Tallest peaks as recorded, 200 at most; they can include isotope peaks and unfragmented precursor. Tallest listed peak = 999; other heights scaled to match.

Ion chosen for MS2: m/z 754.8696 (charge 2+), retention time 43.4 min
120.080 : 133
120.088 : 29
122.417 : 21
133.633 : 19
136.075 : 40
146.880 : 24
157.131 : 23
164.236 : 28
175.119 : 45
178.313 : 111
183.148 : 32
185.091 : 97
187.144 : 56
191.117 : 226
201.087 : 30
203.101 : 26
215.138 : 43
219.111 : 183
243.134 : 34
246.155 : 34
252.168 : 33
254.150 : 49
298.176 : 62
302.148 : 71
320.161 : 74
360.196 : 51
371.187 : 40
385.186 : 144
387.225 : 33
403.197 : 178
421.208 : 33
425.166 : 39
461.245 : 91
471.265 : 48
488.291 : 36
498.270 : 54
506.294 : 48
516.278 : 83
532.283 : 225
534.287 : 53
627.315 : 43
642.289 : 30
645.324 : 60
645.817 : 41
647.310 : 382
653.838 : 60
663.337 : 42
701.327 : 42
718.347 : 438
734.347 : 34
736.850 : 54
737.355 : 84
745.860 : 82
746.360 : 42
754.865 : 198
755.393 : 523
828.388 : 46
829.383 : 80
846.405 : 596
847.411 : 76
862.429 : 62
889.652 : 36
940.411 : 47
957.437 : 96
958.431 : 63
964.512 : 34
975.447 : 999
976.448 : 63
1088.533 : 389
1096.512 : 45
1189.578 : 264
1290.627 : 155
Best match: AFTTLEQADATNAR
How sure: 99%
Formula: C63H101N19O24; Precursor error: -1.3 ppm; Bonds covered: 12 of 13; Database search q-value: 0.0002
Peak labels: 175.119 -> y1 | 246.155 -> y2 | 360.196 -> y3 | 461.245 -> y4 | 532.283 -> y5 | 647.310 -> y6 | 718.347 -> y7 | 846.405 -> y8 | 975.447 -> y9 | 1088.533 -> y10 | 1189.578 -> y11 | 1290.627 -> y12 | 645.817 -> y12^2 | 219.111 -> b2 | 320.161 -> b3 | 421.208 -> b4 | 534.287 -> b5 | 663.337 -> b6 | 862.429 -> b8 | 828.388 -> y8-H2O | 829.383 -> y8-NH3 | 957.437 -> y9-H2O | 302.148 -> b3-H2O | 403.197 -> b4-H2O | 516.278 -> b5-H2O | 645.324 -> b6-H2O | 191.117 -> a2 | 506.294 -> a5 | 745.860 -> precursor-H2O^2 | 754.865 -> precursor^2 | 185.091 -> int(TT-H2O) | 187.144 -> int(TL-CO) | 203.101 -> int(TT) | 215.138 -> int(TL) | 243.134 -> int(LE) | 120.080 -> imm. F | 746.360 -> precursor-H2O^2 iso1 | 847.411 -> y8 iso1 | 976.448 -> y9 iso1

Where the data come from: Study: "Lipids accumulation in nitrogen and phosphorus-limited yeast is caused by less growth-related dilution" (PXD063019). The study covers Yarrowia lipolytica and Rhodotorula toruloides. The sample: strain: IFO0880; material: cells; method: label-free data-dependent acquisition, Orbitrap Fusion Lumos. The digest was prepared with trypsin. Fragmentation type: HCD.